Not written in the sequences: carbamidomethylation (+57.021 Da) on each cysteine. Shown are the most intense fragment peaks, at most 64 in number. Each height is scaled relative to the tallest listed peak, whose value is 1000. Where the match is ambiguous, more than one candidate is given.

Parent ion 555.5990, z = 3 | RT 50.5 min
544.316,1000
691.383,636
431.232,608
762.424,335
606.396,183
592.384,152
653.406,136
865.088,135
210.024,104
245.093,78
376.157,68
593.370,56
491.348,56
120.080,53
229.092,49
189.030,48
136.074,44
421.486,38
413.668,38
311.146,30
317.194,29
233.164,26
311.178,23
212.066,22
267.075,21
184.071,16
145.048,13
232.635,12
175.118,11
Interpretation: NNFYSYNAFINAAR (firm, 99%)
PTMs: none
Theoretical neutral mass: 1663.7743 Da
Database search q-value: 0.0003
Neutral mass: 1663.775 Da
Residues the ladder does not order: Y4-N7
Peak annotations: 175.118 y1+; 317.194 y3+; 431.232 y4+; 544.316 y5+; 691.383 y6+; 762.424 y7+; 229.092 b2+; 376.157 b3+; 212.066 b2-NH3+; 120.080 Imm-F; 136.074 Imm-Y

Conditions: Protein digestion was performed with trypsin. The experiment used Q Exactive as its mass spectrometer.